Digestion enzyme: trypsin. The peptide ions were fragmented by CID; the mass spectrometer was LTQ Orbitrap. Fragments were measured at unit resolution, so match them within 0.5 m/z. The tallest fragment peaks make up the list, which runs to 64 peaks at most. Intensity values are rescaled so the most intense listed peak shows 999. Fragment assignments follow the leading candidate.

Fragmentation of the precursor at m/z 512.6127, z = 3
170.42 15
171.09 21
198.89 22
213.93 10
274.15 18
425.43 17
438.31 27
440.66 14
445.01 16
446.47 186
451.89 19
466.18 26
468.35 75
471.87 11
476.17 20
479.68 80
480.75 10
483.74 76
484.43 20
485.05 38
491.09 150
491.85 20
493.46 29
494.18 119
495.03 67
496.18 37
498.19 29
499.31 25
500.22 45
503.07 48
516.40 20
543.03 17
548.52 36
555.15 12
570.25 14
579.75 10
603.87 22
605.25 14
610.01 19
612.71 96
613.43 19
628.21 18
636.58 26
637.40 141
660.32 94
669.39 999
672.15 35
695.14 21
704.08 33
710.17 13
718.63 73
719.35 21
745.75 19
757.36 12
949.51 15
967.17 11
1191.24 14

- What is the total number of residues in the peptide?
  13 amino acid residues.

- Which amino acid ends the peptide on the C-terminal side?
  Residue: lysine (K).

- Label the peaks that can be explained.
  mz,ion
466.18,y4
483.74,y8 2+
548.52,y9 2+ +E
612.71,y10 2+ +E
669.39,y11 2+ +L
446.47,y11 3+
479.68,y12 3+ +V
603.87,y10-H2O 2+
171.09,a2
660.32,b11 2+ or y11-H2O 2+

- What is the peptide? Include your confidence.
  VVLEEKKPM(+15.99)M(+15.99)TAK (confidence 0.99)

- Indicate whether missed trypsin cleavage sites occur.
  Yes, 1; the enzyme did not cut after K6.